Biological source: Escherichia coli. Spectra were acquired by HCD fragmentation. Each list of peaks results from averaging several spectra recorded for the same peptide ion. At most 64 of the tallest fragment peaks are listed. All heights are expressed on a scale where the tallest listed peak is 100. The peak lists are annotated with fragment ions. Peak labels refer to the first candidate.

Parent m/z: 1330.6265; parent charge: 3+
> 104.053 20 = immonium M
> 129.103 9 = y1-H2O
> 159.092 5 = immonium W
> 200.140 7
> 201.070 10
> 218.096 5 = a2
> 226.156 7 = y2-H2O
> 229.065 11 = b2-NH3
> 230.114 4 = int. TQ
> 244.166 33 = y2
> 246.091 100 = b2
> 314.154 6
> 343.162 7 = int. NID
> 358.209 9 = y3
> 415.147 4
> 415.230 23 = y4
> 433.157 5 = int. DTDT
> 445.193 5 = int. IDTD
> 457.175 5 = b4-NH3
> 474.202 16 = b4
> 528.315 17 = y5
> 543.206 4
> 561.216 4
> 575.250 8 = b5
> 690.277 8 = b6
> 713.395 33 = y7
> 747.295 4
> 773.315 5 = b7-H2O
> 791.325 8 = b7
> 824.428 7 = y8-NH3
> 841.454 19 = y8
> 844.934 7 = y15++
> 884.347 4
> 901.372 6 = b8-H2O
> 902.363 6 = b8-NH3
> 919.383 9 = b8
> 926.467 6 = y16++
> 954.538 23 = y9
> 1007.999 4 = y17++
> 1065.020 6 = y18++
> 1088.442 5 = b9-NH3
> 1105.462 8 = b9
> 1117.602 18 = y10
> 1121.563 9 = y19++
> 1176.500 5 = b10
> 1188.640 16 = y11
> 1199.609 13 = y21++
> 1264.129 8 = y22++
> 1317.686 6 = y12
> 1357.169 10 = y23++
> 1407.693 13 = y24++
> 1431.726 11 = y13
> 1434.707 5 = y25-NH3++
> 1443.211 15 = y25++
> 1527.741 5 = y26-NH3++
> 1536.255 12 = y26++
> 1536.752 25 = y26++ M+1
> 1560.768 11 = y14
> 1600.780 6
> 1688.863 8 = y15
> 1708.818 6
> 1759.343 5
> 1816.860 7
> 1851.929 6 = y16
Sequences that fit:
1. MNIDTDTQWATWEGVLNYYKENEAYLQGQLGNPK | confident
PTMs: none | Elemental formula: C178H261N45O58S | Explained intensity: 90% | Order taken from the database: M1-N2, I3-D4, G14-V15, G28-Q29, P33-K34